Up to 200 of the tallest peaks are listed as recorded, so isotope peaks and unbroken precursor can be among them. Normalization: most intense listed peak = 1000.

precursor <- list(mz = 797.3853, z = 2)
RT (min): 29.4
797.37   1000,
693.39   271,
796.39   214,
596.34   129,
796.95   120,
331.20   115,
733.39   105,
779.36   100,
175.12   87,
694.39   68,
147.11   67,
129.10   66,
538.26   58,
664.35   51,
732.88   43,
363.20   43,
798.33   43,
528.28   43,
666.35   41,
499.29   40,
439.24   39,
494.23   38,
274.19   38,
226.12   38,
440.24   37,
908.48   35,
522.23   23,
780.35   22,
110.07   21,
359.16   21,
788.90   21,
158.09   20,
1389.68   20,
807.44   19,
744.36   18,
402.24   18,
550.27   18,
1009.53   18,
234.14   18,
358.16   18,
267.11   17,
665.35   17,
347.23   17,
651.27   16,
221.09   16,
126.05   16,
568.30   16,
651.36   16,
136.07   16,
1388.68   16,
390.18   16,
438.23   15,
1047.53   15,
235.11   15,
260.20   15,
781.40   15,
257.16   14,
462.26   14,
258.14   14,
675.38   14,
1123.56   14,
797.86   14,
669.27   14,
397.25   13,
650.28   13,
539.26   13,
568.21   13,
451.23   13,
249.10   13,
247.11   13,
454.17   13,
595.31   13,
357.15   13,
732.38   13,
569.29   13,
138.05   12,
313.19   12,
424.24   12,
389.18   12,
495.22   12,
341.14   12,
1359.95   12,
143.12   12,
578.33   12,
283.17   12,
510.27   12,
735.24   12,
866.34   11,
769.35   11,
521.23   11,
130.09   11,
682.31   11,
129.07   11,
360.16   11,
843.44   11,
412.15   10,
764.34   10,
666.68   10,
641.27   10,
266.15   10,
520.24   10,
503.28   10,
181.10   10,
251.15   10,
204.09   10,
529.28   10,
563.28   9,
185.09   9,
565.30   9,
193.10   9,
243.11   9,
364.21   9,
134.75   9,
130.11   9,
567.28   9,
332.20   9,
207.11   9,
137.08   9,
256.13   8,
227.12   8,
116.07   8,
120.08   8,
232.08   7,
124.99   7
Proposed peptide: GANNNNTTNPPPAPSK
Posterior probability: 99%
Mods: none
Formula: C65H104N22O25
Precursor error: +1.1 ppm
Bonds covered: 14 of 15
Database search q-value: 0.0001
Order taken from the database: G1-A2
Peaks accounted for:
- 693.39: y7
- 596.34: y6
- 331.20: y3
- 694.39: y7 M+1
- 147.11: y1
- 129.10: y1-H2O
- 363.20: int. PPPA
- 499.29: y5
- 908.48: y9
- 807.44: y8
- 402.24: y4
- 1009.53: y10
- 234.14: y2
- 675.38: y7-H2O
- 1123.56: y11
- 568.21: b6-NH3
- 454.17: b5-NH3
- 357.15: b4
- 313.19: y3-H2O
- 578.33: y6-H2O
- 130.09: y1-NH3
- 129.07: b2
- 266.15: int. PPA
- 243.11: b3
- 364.21: int. PPPA M+1
- 130.11: y1-H2O M+1
- 332.20: y3 M+1
- 256.13: int. APS

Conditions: The biological source of the sample is Mus musculus. Experimental condition: genotype: wild type. Proteins were subjected to digestion with trypsin. MS/MS on Q Exactive Plus, fragmentation by HCD.